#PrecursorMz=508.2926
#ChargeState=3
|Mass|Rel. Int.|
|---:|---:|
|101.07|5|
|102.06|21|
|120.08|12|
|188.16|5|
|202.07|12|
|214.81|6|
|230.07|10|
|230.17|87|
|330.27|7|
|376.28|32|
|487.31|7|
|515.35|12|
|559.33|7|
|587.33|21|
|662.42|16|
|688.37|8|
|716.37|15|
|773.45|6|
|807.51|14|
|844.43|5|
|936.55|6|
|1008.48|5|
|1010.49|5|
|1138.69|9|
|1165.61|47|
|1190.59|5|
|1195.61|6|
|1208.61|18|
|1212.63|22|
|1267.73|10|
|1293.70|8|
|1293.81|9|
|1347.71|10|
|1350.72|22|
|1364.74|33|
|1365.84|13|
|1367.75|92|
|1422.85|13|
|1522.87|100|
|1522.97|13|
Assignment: [+229.1629]-EK[+100.0160]EQFRK[+229.1629]
Reliability: probable
Chemical formula: C62[13C]8H113N15[15N]2O20
Calculated monoisotopic mass: 1521.8557 Da
Mass error: +0.2 ppm
Share of listed intensity explained: 48%
Protein: Heterogeneous nuclear ribonucleoproteins A2/B1 (HNRNPA2B1, P22626)
Species: Homo sapiens
Precursor neutral mass: 1521.856 Da
Order not shown by the fragments: E1-K2, F5-R6
Fragment assignments: 1522.87 -> p; 230.17 -> cleaved tag; 376.28 -> y1; 587.33 -> b2; 102.06 -> imm. E; 662.42 -> y3-NH3; 716.37 -> b3; 807.51 -> y4; 515.35 -> y2-NH3; 120.08 -> imm. F; 688.37 -> a3; 559.33 -> a2; 936.55 -> y5; 101.07 -> imm. Q; 844.43 -> b4

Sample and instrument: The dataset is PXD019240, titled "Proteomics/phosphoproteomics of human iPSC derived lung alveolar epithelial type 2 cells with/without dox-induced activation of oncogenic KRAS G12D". The sample was obtained from Homo sapiens. The sample: strain: iPSC line with NKX2-1 GFP and SFTPC tdTomato reporters; material: iPSC-derived alveolar epithelial type 2 cells; genotype: doxycycline-inducible KRAS G12D in AAVS1; extract: whole proteome; tmt mix: doxycycline vs vehicle. Proteins were digested with trypsin. MS used: Q Exactive HF-X. Processing: isotope clusters collapsed and converted to charge 1; other peaks left as measured.